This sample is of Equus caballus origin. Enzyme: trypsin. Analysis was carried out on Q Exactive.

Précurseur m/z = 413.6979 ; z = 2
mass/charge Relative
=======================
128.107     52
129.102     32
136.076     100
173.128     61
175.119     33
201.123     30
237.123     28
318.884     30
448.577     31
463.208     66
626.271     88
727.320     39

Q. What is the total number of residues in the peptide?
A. It has 7 residues.

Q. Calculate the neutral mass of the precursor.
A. A neutral mass of 825.381 Da follows from (m/z − 1.00728) × 2.

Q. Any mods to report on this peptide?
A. Yes. What should be reported: carbamidomethylation on C5.

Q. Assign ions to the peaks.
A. 175.119 -> y1 | 463.208 -> y4 | 626.271 -> y5 | 727.320 -> y6 | 201.123 -> b2 | 173.128 -> a2 | 136.076 -> immonium Y

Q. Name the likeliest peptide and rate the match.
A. VTYGC[+57.0215]AR
Probability correct: 85%
Not ruled out: VTFC[+57.0215]GSR - 10%

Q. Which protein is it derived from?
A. Coagulation factor XIII B chain (F13B, A0A9L0S2P1), residues 414 to 420.

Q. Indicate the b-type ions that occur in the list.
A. b2.

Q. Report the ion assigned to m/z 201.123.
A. Ion: b2. m/z: 201.123. Corresponds to the first 2 residues (VT), charge 1+.

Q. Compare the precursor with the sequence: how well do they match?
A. A theoretical m/z of 413.6974 puts the error at +1.1 ppm.